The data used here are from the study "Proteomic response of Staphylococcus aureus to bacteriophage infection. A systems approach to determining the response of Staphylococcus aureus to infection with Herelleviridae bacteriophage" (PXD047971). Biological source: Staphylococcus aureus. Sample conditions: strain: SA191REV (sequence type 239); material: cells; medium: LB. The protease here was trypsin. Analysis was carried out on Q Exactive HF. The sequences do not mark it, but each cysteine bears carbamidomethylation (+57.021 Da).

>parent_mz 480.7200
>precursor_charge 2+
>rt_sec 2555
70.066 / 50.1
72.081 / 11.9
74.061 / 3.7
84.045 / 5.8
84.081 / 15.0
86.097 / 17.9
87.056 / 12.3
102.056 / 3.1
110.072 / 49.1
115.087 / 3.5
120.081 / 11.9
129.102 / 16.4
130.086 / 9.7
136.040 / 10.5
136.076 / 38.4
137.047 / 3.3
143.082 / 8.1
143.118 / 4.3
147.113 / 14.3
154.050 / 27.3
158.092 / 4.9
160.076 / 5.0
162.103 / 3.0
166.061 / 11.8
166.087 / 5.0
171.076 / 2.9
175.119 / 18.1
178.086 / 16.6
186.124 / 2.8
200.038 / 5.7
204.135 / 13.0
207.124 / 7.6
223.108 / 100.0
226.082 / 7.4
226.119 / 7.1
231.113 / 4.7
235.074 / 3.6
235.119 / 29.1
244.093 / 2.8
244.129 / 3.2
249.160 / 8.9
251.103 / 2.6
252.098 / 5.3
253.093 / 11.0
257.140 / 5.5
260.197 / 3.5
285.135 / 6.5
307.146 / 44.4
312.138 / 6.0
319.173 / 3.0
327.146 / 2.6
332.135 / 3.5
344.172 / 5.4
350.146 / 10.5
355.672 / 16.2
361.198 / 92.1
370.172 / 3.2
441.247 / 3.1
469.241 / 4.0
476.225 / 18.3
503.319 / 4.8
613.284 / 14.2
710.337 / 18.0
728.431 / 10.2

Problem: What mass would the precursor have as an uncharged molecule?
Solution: 959.425 Da [(m/z − 1.00728) × 2].

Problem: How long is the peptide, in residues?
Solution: It contains 7 residues.

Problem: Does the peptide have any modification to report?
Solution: No modifications to list.

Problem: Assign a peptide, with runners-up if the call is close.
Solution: SYPHDWR
Confidence: highly likely

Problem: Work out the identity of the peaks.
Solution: imm. P (70.066), imm. H (110.072), imm. Y (136.076), y1-NH3 (158.092), y1 (175.119), internal-PH-CO (207.124), a2 (223.108), internal-PH (235.119), b2 (251.103), internal-HD (253.093), y4 2+ (307.146), y2-NH3 (344.172), internal-PHD (350.146), y5 2+ (355.672), y2 (361.198), y3 (476.225), y4 (613.284), y5 (710.337)

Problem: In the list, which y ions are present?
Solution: y1, y2, y3, y4 and y5.

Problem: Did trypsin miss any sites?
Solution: There are none.

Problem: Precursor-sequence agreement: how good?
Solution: Against the calculated m/z of 480.7198, the error is +0.5 ppm.